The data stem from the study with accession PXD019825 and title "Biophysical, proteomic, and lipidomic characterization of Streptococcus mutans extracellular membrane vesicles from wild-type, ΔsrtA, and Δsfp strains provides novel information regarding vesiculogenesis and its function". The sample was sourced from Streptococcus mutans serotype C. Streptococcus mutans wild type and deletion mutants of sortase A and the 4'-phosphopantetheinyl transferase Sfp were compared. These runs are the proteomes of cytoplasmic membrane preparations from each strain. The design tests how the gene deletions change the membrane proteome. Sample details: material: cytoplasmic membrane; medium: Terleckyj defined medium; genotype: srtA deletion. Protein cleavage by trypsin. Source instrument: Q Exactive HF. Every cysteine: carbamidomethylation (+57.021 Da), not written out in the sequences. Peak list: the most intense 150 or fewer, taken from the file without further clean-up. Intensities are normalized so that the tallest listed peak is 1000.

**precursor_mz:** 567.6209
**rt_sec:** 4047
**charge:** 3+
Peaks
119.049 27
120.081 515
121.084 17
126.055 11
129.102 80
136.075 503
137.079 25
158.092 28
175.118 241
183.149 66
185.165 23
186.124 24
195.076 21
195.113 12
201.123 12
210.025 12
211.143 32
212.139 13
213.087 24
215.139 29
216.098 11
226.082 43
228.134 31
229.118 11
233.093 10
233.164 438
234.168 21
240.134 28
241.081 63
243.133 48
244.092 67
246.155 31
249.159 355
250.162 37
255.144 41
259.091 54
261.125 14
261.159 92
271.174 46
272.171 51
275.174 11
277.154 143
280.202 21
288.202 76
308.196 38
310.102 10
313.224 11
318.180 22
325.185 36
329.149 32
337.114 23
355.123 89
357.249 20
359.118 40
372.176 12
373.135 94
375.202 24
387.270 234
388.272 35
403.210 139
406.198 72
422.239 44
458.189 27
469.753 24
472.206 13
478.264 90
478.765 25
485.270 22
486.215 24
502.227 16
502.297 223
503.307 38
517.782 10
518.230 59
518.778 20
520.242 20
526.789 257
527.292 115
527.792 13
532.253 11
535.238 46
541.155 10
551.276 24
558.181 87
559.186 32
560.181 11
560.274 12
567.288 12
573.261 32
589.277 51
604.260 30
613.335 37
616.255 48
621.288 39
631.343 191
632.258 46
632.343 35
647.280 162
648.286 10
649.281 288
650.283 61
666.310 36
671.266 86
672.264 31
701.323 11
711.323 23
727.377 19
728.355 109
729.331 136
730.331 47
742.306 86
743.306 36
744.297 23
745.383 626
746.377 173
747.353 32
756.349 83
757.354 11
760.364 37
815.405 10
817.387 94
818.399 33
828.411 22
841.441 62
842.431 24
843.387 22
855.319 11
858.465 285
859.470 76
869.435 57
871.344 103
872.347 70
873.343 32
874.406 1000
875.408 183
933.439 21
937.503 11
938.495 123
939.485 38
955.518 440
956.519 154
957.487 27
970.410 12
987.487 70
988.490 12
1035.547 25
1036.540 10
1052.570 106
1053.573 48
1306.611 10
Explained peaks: 136.075 is immonium Y, 137.079 is immonium Y 13C, 158.092 is y1-NH3, 175.118 is y1, 183.149 is int PL-CO, 195.113 is int PP, 211.143 is int PL, 215.139 is int LE-CO, 216.098 is int EN-CO, 226.082 is int EN-H2O, 228.134 is int LN, 241.081 is int EE-H2O, 243.133 is int LE, 244.092 is int EN, 249.159 is a2, 250.162 is a2 13C, 259.091 is int EE, 271.174 is y2-NH3, 277.154 is b2, 288.202 is y2, 308.196 is int PPL, 325.185 is int PLN, 355.123 is int EEN-H2O, 359.118 is int NED, 372.176 is int LEE, 373.135 is int EEN, 387.270 is y3, 388.272 is y3 13C, 406.198 is b3, 422.239 is int NPPL, 458.189 is int NEDV, 469.753 is y8-NH3++, 472.206 is int LNED, 478.264 is y8++, 478.765 is y8++ 13C, 485.270 is y4-NH3, 486.215 is int LEEN, 502.297 is y4, 517.782 is y9-H2O++, 526.789 is y9++, 527.292 is y9++ 13C, 527.792 is y9++ 13C2, 535.238 is b4, 613.335 is y5-H2O, 621.288 is a5, 631.343 is y5, 632.258 is b5-NH3, 632.343 is y5 13C, 649.281 is b5, 650.283 is b5 13C, 666.310 is int PPLNED, 727.377 is y6-H2O, 728.355 is y6-NH3, 745.383 is y6, 841.441 is y7-NH3, 843.387 is b7, 858.465 is y7, 859.470 is y7 13C, 937.503 is y8-H2O, 938.495 is y8-NH3, 955.518 is y8, 956.519 is y8 13C, 1035.547 is y9-NH3, 1052.570 is y9, 1053.573 is y9 13C
Sequence: YLEENPPLNEDVIR (secure)
Calculated mass: 1699.8417 Da
Intensity explained: 55%
Cleavages seen: 12 of 13
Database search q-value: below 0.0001
Source protein: UPF0154 protein SMU_1719c (SMU_1719c, Q8DSQ4)
Residues: 32-45
Order not fixed by the main ion series: Y1-L2
Probable second peptide in the scan: FLGGIEDMPR (2+, m/z 567.78): 261.159 is b2, 272.171 is y2, 318.180 is b3, 375.202 is b4, 403.210 is y3, 647.280 is y5, 760.364 is y6, 817.387 is y7, 874.406 is y8, 987.487 is y9